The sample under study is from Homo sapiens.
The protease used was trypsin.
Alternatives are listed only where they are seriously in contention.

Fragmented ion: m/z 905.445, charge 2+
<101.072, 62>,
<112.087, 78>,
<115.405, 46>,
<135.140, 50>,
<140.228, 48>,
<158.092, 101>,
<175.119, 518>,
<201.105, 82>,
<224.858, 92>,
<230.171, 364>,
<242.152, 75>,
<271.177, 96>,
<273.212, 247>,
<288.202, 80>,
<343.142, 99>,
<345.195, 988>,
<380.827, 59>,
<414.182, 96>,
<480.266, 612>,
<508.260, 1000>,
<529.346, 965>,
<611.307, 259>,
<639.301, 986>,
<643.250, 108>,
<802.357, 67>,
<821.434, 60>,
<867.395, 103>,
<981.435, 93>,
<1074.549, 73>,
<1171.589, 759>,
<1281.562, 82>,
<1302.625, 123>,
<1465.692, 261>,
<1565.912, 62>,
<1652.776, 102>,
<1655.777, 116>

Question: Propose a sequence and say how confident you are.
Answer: [TMT6plex]-DYMPMNANDLQLR
Match probability: 0.99

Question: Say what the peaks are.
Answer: 101.072 -> immonium Q, 112.087 -> immonium R-NH3, 158.092 -> y1-NH3, 175.119 -> y1, 230.171 -> whole tag, 242.152 -> int LQ, 271.177 -> y2-NH3, 288.202 -> y2, 343.142 -> int PMN, 345.195 -> b1, 414.182 -> int PMNA, 480.266 -> a2, 508.260 -> b2, 529.346 -> y4, 611.307 -> a3, 639.301 -> b3, 643.250 -> int PMNAND, 867.395 -> b5, 981.435 -> b6, 1171.589 -> y10, 1302.625 -> y11, 1465.692 -> y12